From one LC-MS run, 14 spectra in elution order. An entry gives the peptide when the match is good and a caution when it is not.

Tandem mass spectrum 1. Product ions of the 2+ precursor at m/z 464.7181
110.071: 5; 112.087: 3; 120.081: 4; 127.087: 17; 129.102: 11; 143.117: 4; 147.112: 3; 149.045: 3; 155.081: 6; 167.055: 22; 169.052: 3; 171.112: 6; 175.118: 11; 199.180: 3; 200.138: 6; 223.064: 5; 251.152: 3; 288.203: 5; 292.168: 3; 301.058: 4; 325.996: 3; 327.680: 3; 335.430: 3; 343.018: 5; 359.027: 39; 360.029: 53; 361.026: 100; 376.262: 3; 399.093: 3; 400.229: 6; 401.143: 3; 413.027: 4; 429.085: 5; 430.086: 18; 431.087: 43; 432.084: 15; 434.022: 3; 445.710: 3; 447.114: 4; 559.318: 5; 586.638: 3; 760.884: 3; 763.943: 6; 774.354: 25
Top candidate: GPPC[Carbamidomethyl]NDLR (confidence 0.90)
Peak assignments:
m/z 175.118: y1
m/z 288.203: y2
m/z 774.354: y6
m/z 155.081: b2
m/z 127.087: a2
m/z 112.087: Imm-R-NH3

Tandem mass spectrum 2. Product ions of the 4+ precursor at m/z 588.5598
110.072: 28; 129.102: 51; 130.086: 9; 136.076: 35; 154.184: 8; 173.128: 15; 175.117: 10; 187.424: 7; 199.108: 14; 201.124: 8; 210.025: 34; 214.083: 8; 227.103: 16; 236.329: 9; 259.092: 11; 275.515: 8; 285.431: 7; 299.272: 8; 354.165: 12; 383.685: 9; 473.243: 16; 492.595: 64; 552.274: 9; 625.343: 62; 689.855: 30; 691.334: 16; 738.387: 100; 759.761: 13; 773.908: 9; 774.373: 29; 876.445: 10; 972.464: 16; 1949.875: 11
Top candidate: SLTHPPATAPEAPRPQGGLPSNR (confidence 0.90)
Peak assignments:
m/z 175.117: y1
m/z 473.243: y4
m/z 625.343: y12^2
m/z 689.855: y13^2
m/z 738.387: y14^2
m/z 492.595: y14^3
m/z 773.908: y15^2
m/z 201.124: b2
m/z 876.445: b9
m/z 173.128: a2
m/z 199.108: internal-PE-CO
m/z 227.103: internal-PE
m/z 110.072: Imm-H

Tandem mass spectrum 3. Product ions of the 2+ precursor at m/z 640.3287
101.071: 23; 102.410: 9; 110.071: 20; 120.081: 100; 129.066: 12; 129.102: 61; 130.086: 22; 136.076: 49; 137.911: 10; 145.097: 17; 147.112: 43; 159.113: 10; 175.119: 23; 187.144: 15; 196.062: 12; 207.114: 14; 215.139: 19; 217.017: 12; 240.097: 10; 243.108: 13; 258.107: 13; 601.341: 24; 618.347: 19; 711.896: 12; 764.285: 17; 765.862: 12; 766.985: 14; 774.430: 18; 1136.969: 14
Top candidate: QEFTGVGATLEK (confidence 0.90)
Peak assignments:
m/z 147.112: y1
m/z 618.347: y6
m/z 774.430: y8
m/z 258.107: b2
m/z 129.102: y1-H2O
m/z 130.086: y1-NH3
m/z 240.097: b2-H2O
m/z 101.071: a1
m/z 120.081: Imm-F

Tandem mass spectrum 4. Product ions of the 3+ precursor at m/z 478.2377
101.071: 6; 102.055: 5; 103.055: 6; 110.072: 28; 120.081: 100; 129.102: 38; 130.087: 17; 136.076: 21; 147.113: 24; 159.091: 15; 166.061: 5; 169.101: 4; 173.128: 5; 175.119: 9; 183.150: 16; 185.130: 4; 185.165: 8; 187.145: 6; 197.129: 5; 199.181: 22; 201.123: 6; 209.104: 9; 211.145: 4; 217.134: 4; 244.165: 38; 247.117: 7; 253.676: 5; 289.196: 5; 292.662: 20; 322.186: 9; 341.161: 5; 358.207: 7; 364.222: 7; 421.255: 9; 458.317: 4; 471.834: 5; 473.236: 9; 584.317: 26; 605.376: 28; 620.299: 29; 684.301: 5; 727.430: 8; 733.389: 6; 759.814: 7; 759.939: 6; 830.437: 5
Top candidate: KWDNGTFPGWPK (confidence 0.90)
Peak assignments:
m/z 147.113: y1
m/z 244.165: y2
m/z 584.317: y5
m/z 292.662: y5^2
m/z 129.102: y1-H2O
m/z 130.087: y1-NH3
m/z 684.301: b6-H2O
m/z 341.161: internal-PGW
m/z 120.081: Imm-F
m/z 159.091: Imm-W
Probable co-eluting peptide: VLAHLAPLFDNPK [z=3] - y3 358.207, b4 421.255, y4 473.236, b6 605.376, y5 620.299, y6 733.389, y7 830.437

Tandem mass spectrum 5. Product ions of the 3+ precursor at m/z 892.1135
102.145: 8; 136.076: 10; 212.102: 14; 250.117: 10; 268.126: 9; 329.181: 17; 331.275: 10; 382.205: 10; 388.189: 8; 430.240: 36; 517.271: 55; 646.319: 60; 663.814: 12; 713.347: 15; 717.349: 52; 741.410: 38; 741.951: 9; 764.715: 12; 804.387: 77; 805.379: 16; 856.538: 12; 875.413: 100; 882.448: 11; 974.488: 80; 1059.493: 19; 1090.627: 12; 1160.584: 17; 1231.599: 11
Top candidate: GTAVASAQANSTPTSVASVVASAESPASR (confidence 0.90)
Peak assignments:
m/z 430.240: y4
m/z 517.271: y5
m/z 646.319: y6
m/z 717.349: y7
m/z 804.387: y8
m/z 875.413: y9
m/z 974.488: y10
m/z 1160.584: y12
m/z 329.181: b4
m/z 1059.493: b12
m/z 212.102: b3-H2O
m/z 382.205: b5-H2O

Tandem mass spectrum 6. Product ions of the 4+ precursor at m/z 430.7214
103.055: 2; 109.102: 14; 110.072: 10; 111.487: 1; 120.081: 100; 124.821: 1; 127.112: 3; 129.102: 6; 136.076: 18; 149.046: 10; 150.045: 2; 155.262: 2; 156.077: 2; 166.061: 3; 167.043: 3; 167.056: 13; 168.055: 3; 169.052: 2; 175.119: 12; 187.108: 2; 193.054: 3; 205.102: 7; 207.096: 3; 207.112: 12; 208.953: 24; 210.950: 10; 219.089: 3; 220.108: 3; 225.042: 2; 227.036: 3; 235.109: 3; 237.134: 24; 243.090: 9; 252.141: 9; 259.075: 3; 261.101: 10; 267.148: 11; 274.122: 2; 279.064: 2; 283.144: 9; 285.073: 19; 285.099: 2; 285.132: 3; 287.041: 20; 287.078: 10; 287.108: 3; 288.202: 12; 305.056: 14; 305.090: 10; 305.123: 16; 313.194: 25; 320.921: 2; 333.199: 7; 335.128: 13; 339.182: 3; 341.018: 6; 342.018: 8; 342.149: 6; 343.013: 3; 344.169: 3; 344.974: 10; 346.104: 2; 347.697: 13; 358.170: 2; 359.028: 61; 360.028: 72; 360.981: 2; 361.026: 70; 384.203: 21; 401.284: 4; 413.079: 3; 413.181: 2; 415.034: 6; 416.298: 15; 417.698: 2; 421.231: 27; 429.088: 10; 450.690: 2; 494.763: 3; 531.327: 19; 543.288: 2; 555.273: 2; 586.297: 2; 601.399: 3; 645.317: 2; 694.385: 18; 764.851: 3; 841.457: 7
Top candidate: VHFFNSFFYDKLR (confidence 0.99)
Peak assignments:
m/z 175.119: y1
m/z 288.202: y2
m/z 416.298: y3
m/z 531.327: y4
m/z 694.385: y5
m/z 347.697: y5^2
m/z 841.457: y6
m/z 421.231: y6^2
m/z 494.763: y7^2
m/z 237.134: b2
m/z 384.203: b3
m/z 645.317: b5
m/z 339.182: y5-NH3^2
m/z 586.297: y9-H2O^2
m/z 110.072: Imm-H
m/z 120.081: Imm-F
m/z 136.076: Imm-Y

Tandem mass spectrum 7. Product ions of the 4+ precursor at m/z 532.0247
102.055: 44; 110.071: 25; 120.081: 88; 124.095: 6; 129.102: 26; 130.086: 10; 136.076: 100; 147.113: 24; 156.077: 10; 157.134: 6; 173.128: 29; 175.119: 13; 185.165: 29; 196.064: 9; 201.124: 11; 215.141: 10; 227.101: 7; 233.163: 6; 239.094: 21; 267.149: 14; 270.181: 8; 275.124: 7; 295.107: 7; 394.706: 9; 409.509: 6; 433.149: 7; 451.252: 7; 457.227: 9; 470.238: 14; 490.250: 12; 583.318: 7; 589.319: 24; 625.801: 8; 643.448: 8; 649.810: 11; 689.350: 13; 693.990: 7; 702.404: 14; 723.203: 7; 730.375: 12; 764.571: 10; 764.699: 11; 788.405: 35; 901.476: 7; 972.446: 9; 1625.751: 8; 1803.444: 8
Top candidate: HHISIAEIYETELVDVEK (confidence 0.90)
Peak assignments:
m/z 147.113: y1
m/z 490.250: y4
m/z 589.319: y5
m/z 702.404: y6
m/z 275.124: b2
m/z 788.405: b7
m/z 394.706: b7^2
m/z 451.252: b8^2
m/z 129.102: y1-H2O
m/z 130.086: y1-NH3
m/z 457.227: b4-H2O
m/z 102.055: Imm-E
m/z 110.071: Imm-H
m/z 136.076: Imm-Y

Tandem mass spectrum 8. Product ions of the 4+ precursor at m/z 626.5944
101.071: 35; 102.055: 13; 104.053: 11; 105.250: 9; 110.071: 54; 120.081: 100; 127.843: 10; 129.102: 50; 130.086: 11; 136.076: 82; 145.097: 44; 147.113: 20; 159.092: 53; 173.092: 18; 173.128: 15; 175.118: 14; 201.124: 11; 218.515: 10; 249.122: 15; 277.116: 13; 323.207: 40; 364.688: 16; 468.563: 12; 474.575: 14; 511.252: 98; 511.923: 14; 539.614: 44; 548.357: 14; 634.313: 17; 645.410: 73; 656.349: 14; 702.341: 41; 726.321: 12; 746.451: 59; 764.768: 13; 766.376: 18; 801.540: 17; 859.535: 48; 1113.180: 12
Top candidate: EREQNVLHM[Oxidation]LHQILTPFLLR (confidence 0.90)
Peak assignments:
m/z 175.118: y1
m/z 548.357: y4
m/z 645.410: y5
m/z 323.207: y5^2
m/z 746.451: y6
m/z 859.535: y7
m/z 702.341: b11^2
m/z 468.563: b11^3
m/z 766.376: b12^2
m/z 511.252: b12^3
m/z 102.055: a1
m/z 101.071: Imm-Q
m/z 104.053: Imm-M
m/z 110.071: Imm-H
m/z 120.081: Imm-F

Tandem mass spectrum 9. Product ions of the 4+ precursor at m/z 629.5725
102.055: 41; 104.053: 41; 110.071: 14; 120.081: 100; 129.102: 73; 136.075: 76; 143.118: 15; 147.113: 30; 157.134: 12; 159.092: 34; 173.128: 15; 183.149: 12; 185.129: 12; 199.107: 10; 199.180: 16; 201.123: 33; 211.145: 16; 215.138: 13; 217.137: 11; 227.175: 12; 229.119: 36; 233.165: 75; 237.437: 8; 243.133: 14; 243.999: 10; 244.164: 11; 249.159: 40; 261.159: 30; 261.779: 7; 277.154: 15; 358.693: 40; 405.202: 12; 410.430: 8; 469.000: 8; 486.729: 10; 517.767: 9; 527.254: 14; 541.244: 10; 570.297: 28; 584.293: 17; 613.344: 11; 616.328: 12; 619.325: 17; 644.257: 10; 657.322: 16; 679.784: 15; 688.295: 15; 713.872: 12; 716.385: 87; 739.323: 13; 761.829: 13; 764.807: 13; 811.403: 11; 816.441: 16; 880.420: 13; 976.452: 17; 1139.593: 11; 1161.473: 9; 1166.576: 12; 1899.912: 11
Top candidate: LFPLHEKDFADILMEPTLEEK (confidence 0.90)
Peak assignments:
m/z 147.113: y1
m/z 405.202: y3
m/z 619.325: y5
m/z 716.385: y6
m/z 358.693: y6^2
m/z 976.452: y8
m/z 261.159: b2
m/z 657.322: b11^2
m/z 713.872: b12^2
m/z 129.102: y1-H2O
m/z 233.165: a2
m/z 102.055: Imm-E
m/z 104.053: Imm-M
m/z 110.071: Imm-H
m/z 120.081: Imm-F

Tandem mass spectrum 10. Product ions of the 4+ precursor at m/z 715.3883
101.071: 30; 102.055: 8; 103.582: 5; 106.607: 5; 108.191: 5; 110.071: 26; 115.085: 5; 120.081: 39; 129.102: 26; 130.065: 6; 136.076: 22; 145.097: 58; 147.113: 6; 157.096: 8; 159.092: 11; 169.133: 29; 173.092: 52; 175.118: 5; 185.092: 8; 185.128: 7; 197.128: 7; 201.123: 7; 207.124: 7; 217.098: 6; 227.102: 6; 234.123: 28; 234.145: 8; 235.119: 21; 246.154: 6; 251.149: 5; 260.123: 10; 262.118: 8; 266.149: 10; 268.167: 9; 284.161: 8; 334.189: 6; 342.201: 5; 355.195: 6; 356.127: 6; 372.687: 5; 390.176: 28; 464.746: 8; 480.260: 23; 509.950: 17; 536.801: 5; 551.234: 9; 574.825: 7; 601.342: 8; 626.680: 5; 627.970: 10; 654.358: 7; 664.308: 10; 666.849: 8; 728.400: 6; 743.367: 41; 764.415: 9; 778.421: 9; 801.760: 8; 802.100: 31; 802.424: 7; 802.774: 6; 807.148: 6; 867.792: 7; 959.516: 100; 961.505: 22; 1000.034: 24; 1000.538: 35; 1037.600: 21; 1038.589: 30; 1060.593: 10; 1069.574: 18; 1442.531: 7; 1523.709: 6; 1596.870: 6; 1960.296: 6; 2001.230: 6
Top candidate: TASPVAPVHPPIQWAPHLPGLMC[Carbamidomethyl]LLR (confidence 0.90)
Peak assignments:
m/z 175.118: y1
m/z 959.516: y8
m/z 480.260: y8^2
m/z 536.801: y9^2
m/z 1000.034: y17^2
m/z 801.760: y21^3
m/z 173.092: b2
m/z 260.123: b3
m/z 145.097: a2
m/z 266.149: internal-SPV-H2O
m/z 268.167: internal-PVA
m/z 284.161: internal-SPV
m/z 334.189: internal-PVH
m/z 355.195: internal-ASPV
m/z 601.342: internal-PVAPVH
m/z 101.071: Imm-Q
m/z 110.071: Imm-H
m/z 159.092: Imm-W
m/z 1000.538: y17^2 iso1

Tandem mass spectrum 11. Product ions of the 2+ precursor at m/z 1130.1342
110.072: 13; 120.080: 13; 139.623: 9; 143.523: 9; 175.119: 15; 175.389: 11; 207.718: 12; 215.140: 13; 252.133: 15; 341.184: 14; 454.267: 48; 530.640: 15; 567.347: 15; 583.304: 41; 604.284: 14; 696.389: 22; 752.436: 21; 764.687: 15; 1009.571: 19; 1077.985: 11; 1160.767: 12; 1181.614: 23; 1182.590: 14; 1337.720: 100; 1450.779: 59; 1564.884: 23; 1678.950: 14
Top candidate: EIPTAALILGVNVTDHDVILR (confidence 0.90)
Peak assignments:
m/z 175.119: y1
m/z 752.436: y6
m/z 1181.614: y10
m/z 1337.720: y12
m/z 1450.779: y13
m/z 583.304: b6
m/z 696.389: b7
m/z 215.140: a2
m/z 567.347: internal-PTAALI
m/z 110.072: Imm-H

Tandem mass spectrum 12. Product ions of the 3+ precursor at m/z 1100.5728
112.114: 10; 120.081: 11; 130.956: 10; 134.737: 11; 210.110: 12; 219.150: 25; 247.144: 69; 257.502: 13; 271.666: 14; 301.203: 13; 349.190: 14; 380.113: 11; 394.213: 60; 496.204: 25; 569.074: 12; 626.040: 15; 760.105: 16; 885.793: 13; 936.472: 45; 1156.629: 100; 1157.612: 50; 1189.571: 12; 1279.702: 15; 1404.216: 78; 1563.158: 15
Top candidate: FVFVPGPEDPGFGSILPRPPLAESITQEFR (confidence 0.60)
Peak assignments:
m/z 1156.629: y21^2
m/z 1404.216: y26^2
m/z 247.144: b2
m/z 394.213: b3
m/z 219.150: a2
m/z 496.204: internal-PGPED
m/z 120.081: Imm-F

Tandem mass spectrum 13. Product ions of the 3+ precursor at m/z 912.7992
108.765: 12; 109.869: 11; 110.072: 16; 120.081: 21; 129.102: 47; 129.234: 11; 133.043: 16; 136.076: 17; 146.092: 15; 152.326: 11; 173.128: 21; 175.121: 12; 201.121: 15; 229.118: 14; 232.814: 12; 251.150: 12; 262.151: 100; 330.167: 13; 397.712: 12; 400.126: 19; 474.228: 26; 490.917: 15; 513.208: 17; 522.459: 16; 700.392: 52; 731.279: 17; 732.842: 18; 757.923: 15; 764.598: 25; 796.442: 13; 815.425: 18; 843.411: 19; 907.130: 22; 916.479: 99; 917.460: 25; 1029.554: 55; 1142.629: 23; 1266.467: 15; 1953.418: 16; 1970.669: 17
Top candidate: QQC[Carbamidomethyl]LM[Oxidation]ALDTFKELLITDLLPDSR (confidence 0.90)
Peak assignments:
m/z 175.121: y1
m/z 262.151: y2
m/z 474.228: y4
m/z 700.392: y6
m/z 815.425: y7
m/z 916.479: y8
m/z 1029.554: y9
m/z 1142.629: y10
m/z 400.126: b3-NH3
m/z 513.208: b4-NH3
m/z 731.279: b6-NH3
m/z 732.842: b12-NH3^2
m/z 907.130: prec-NH3^3
m/z 201.121: internal-LD-CO
m/z 229.118: internal-LD
m/z 330.167: internal-LDT
m/z 120.081: Imm-F
m/z 133.043: Imm-C(cam)

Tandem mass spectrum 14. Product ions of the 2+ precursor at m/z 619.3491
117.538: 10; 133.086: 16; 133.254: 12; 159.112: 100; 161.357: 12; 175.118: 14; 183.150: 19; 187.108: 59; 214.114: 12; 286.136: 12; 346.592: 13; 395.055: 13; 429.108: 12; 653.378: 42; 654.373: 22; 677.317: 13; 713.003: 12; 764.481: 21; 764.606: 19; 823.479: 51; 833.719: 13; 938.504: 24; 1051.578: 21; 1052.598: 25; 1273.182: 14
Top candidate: SVLDGIIAFFR (confidence 0.99)
Peak assignments:
m/z 175.118: y1
m/z 653.378: y5
m/z 823.479: y7
m/z 938.504: y8
m/z 1051.578: y9
m/z 187.108: b2
m/z 159.112: a2
m/z 286.136: internal-LDG

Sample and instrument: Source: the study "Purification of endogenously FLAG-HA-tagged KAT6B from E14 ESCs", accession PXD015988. The sample was sourced from Mus musculus. Proteolysis was carried out with trypsin. Precursors were fragmented using HCD; instrument: Orbitrap Fusion Lumos.